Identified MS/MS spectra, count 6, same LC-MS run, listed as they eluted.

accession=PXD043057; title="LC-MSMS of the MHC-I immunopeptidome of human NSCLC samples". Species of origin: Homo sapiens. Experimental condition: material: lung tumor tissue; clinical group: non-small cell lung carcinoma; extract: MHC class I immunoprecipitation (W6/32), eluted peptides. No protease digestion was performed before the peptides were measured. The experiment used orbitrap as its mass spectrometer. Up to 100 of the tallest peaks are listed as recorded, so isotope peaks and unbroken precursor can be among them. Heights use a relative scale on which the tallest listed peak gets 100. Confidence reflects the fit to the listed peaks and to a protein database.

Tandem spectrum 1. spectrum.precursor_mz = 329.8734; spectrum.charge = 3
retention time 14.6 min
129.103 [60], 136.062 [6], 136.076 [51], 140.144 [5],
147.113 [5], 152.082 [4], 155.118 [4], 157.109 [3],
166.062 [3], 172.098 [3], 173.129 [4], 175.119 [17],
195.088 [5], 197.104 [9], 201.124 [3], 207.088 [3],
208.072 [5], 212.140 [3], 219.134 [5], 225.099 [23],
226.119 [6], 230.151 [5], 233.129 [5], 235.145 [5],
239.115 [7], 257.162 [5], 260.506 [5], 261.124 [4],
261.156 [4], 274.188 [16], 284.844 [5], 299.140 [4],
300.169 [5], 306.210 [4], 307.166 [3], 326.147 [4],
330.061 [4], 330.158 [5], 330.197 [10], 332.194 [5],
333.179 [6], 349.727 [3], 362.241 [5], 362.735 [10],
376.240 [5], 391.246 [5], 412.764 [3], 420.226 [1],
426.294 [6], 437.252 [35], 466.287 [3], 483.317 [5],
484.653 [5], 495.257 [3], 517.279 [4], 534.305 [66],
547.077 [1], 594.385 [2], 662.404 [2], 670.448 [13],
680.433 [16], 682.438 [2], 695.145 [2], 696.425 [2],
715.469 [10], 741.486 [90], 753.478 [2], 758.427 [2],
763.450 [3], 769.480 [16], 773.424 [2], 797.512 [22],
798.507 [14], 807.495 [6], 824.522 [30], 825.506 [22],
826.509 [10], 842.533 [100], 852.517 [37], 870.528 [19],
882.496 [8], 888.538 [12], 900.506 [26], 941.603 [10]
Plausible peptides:
#1 RIRGKSATV [0.90]
Explained intensity: 32%
Species: Homo sapiens
Peak annotations: 201.124 y2-H2O | 219.134 y2 | 306.210 b5++ | 349.727 b6++ | 376.240 b7-H2O++ | 426.294 b3 | 466.287 b4-NH3 | 483.317 b4 | 594.385 b5-NH3 | 680.433 b6-H2O | 741.486 a7 | 769.480 b7 | 842.533 a8 | 852.517 b8-H2O | 870.528 b8

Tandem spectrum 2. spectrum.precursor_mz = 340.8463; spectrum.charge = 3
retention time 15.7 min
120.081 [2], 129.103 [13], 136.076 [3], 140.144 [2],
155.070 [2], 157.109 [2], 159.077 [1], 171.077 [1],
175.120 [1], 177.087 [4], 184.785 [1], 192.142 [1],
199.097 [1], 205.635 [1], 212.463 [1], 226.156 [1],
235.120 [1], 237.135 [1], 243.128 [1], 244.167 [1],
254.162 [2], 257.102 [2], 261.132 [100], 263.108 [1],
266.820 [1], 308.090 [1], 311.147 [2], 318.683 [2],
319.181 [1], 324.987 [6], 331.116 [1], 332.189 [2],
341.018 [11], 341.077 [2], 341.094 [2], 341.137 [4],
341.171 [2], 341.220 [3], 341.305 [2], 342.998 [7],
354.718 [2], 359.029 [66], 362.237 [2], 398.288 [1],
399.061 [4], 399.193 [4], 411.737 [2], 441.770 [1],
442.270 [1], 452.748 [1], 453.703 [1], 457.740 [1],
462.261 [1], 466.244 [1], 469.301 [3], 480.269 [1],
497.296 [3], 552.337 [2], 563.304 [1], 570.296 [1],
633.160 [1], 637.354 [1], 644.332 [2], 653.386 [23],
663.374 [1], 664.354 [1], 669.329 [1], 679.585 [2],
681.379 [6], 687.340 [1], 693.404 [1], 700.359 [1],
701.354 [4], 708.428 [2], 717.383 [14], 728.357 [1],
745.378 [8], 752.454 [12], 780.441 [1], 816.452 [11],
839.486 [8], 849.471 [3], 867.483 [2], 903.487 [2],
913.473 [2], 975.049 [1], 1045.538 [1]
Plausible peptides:
#1 RPRSM[Oxidation]TVSA [0.90]
Explained intensity: 13%
Species: Homo sapiens
Peak annotations: 159.077 y2-H2O | 177.087 y2 | 205.635 b3++ | 237.135 b2-NH3 | 254.162 b2 | 466.244 b8++ | 469.301 a4 | 480.269 b4-NH3 | 497.296 b4 | 644.332 b5 | 681.379 b6-CH4SO | 717.383 a6 | 728.357 b6-NH3 | 745.378 b6 | 867.483 b8-CH4SO | 913.473 b8-H2O

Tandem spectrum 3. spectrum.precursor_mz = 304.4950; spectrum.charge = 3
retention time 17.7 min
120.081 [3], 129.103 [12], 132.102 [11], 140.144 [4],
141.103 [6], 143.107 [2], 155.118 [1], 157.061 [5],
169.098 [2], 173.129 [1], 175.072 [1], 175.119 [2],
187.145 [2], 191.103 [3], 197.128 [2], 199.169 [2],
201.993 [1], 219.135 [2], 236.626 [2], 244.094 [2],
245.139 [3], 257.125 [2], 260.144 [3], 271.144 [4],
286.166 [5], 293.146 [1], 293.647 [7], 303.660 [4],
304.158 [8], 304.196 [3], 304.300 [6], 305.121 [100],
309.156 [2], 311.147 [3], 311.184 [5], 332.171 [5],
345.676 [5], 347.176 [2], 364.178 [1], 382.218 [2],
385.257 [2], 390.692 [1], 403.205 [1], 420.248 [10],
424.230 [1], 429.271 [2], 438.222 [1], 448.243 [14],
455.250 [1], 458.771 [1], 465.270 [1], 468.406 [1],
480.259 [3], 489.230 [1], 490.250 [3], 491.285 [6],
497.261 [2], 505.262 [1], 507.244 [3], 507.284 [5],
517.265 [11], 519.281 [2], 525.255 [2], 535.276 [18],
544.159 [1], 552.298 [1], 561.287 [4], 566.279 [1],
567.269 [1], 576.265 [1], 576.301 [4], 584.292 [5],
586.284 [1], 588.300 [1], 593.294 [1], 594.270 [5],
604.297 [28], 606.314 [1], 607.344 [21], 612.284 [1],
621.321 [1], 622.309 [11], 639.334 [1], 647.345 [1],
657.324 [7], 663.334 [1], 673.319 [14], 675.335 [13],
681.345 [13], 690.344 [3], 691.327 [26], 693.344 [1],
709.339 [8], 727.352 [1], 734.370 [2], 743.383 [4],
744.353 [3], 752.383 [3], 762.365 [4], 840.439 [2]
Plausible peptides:
#1 APGRHSSSL [0.90]
Explained intensity: 12%
Species: Homo sapiens
Peak annotations: 132.102 y1 | 141.103 a2 | 169.098 b2 | 219.135 y2 | 260.144 b5++ | 347.176 b7++ | 382.218 b4 | 390.692 b8++ | 491.285 a5 | 519.281 b5 | 588.300 b6-H2O | 606.314 b6 | 675.335 b7-H2O | 693.344 b7 | 743.383 y7 | 762.365 b8-H2O | 840.439 y8

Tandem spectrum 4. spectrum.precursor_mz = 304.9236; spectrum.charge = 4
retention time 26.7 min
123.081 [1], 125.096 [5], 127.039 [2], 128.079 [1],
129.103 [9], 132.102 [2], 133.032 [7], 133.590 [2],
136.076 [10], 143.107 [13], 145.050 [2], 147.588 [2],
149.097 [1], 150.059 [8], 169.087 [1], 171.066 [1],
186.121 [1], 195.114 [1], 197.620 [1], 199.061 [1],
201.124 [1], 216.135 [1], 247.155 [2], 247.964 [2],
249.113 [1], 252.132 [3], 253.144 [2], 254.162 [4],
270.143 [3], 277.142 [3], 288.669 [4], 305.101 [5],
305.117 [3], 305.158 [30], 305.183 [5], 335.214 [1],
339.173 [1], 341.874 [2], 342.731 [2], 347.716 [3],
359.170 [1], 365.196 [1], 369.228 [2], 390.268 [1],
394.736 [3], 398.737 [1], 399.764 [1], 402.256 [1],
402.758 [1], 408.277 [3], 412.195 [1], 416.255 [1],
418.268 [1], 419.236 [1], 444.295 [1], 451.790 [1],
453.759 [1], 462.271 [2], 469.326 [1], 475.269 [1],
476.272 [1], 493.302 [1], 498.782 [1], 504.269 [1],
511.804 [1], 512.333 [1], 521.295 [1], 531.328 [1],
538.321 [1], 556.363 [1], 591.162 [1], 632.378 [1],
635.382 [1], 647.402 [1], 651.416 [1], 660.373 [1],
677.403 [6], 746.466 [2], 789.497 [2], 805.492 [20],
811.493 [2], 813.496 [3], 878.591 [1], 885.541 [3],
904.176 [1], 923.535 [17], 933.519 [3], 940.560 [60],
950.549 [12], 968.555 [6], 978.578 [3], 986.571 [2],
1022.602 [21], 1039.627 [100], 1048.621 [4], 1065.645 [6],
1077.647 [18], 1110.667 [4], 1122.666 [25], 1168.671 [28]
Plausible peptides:
#1 HRQVRKYVM [0.90]
Explained intensity: 25%
Species: Homo sapiens
Peak annotations: 136.076 immonium Y | 147.588 b2++ | 150.059 y1 | 277.142 b2-NH3 | 394.736 b6-NH3++ | 412.195 y3 | 493.302 a4 | 504.269 b4-NH3 | 521.295 b4 | 660.373 b5-NH3 | 677.403 b5 | 805.492 b6 | 940.560 a7 | 950.549 b7-H2O | 968.555 b7

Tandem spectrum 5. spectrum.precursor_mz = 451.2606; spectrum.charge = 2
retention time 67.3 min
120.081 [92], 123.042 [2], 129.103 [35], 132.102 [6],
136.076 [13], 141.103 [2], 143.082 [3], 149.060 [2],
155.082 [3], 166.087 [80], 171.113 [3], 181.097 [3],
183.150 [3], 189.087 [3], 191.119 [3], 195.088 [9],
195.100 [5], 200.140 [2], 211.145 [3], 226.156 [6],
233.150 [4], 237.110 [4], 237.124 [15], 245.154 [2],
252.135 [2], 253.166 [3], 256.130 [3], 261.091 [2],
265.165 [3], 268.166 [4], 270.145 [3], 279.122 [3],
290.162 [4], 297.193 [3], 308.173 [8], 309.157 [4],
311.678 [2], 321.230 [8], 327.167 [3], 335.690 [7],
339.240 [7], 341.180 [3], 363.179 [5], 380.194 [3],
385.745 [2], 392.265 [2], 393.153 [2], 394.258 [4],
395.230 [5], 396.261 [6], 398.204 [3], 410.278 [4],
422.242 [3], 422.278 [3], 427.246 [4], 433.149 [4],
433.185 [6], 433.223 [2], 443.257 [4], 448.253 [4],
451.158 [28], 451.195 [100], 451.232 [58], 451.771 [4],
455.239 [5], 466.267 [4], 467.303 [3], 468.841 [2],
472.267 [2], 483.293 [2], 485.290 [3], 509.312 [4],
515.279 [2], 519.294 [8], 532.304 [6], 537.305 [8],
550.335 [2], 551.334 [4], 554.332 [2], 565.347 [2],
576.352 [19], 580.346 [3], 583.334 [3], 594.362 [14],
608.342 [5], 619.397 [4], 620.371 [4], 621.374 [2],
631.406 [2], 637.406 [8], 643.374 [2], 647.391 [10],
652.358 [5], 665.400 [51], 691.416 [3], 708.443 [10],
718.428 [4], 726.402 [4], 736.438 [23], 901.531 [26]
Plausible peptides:
#1 KPLGPTAAF [0.99]
Explained intensity: 45%
Species: Homo sapiens
Peak annotations: 120.081 immonium F | 143.082 int(AA) | 155.082 int(GP) | 166.087 y1 | 171.113 int(LG) | 183.150 int(PL-CO) | 211.145 int(PL) | 226.156 b2 | 237.124 y2 | 252.135 int(PTA-H2O) | 256.130 int(GPT) | 268.166 int(PLG) | 270.145 int(PTA) | 321.230 b3-H2O | 327.167 int(GPTA) | 339.240 b3 | 341.180 int(PTAA) | 396.261 b4 | 466.267 int(PLGPT) | 537.305 int(PLGPTA) | 576.352 b6-H2O | 594.362 b6 | 637.406 a7 | 647.391 b7-H2O | 665.400 b7 | 708.443 a8 | 718.428 b8-H2O | 736.438 b8

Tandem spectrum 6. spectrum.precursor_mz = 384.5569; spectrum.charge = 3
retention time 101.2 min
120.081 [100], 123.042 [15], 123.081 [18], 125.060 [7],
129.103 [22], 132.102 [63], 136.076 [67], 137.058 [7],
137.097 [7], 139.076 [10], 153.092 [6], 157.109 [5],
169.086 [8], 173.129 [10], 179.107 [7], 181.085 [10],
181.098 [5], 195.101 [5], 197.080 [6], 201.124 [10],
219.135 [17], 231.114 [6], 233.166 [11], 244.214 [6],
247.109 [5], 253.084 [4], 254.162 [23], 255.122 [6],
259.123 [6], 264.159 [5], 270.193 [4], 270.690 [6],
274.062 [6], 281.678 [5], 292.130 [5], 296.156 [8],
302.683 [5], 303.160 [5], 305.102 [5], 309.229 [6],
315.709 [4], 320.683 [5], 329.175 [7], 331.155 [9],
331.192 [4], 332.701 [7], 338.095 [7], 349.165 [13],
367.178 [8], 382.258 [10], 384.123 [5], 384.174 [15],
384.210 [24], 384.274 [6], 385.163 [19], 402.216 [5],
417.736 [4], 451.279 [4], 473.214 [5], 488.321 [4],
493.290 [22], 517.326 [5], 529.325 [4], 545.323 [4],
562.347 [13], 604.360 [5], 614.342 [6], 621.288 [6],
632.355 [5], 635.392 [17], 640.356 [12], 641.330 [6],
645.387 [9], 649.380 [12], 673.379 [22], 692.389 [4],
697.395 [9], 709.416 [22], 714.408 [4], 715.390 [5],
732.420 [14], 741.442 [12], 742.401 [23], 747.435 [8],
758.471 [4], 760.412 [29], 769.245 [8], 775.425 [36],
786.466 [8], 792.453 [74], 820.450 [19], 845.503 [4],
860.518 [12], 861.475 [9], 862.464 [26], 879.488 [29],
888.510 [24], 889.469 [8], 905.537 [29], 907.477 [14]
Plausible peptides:
#1 RPKYQFLSL [0.99]
Explained intensity: 34%
Species: Homo sapiens
Peak annotations: 120.081 immonium F | 132.102 y1 | 136.076 immonium Y | 201.124 y2-H2O | 219.135 y2 | 254.162 b2 | 264.159 b4-H2O++ | 382.258 b3 | 402.216 b6-NH3++ | 517.326 a4 | 545.323 b4 | 645.387 a5 | 673.379 b5 | 792.453 a6 | 820.450 b6